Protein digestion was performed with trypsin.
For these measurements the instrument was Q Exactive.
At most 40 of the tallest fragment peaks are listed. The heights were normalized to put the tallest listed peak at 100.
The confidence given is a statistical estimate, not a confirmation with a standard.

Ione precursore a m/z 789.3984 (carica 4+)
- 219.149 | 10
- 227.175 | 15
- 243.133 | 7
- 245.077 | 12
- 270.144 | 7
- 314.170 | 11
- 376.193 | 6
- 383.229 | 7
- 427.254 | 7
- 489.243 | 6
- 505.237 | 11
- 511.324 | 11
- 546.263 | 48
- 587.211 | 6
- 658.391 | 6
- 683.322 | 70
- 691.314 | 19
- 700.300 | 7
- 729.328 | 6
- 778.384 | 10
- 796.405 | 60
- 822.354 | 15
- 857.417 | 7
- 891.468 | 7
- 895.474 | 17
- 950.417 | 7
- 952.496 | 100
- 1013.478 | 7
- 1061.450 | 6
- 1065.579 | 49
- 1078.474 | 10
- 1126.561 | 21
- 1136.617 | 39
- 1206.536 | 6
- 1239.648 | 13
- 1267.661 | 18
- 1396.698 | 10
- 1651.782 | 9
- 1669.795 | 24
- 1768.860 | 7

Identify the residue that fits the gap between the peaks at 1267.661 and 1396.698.
The gap amounts to 129.037; the matching residue is glutamate (E) at residue mass 129.043.

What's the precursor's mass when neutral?
From (m/z − 1.00728) × 4 we get 3153.564 Da.

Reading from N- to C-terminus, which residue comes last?
R, arginine.

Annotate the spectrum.
227.175 -> b2, 243.133 -> int(LE), 245.077 -> int(ED), 270.144 -> int(PTA), 383.229 -> int(PTAI), 489.243 -> y4, 546.263 -> y5, 683.322 -> y6, 729.328 -> b6, 796.405 -> y7, 857.417 -> b7, 895.474 -> y8, 952.496 -> y9, 1065.579 -> y10, 1126.561 -> b10, 1136.617 -> y11, 1239.648 -> b11, 1267.661 -> y12, 1396.698 -> y13, 1651.782 -> y16-H2O, 1669.795 -> y16, 1768.860 -> y17

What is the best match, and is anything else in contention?
LLEEDEKPTAIFVGTDEMALGVIHGAQDR - 0.99
Likely also present: AIEILSTSTELQQQMWENSR/3 at m/z 788.72, with 314.170 -> b3, 376.193 -> y3, 427.254 -> b4, 505.237 -> y4, 691.314 -> y5, 822.354 -> y6, 950.417 -> y7, 1078.474 -> y8, 1206.536 -> y9